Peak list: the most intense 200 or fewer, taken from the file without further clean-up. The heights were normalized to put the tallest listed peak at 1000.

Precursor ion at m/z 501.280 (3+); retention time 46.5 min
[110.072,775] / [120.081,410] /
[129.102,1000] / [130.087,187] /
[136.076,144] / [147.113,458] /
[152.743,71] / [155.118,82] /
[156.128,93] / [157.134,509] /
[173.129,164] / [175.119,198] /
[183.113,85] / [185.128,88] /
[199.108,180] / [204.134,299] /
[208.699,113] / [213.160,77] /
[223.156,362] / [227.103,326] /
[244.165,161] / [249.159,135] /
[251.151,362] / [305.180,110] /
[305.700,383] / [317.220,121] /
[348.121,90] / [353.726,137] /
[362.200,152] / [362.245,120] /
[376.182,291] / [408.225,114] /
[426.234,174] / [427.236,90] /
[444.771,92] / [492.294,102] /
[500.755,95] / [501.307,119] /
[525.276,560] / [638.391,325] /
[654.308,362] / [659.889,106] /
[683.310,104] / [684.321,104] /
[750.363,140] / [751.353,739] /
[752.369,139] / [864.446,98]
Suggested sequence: [Delta:H(2)C(2)]-VGDKVLLPEYGGTK [85%]
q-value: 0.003 | Protein: 10 kDa heat shock protein, mitochondrial (HSPE1, P61604) | Position in protein: 67-80 | Measured neutral mass: 1500.818 Da
Peak labels:
ion	m/z
y(1)-H2O	129.102
y(1)-NH3	130.087
immonium Y	136.076
y(1)	147.113
a(2)	155.118
b(2)	183.113
y(3)	305.180
y(4)	362.200
y(7)(2+)	376.182
b(4)-H2O	408.225
b(4)	426.234
b(4) 13C	427.236
y(5)	525.276
b(6)	638.391
y(6)	654.308
y(7)	751.353
y(8)	864.446

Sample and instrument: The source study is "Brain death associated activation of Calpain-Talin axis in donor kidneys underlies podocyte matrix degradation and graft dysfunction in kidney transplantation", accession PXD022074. Organism: Homo sapiens. The sample: run type: fraction series; material: kidney cortex biopsy, pooled; fraction: gel slice 23. The digesting enzyme was trypsin. Instrument used: Q Exactive HF.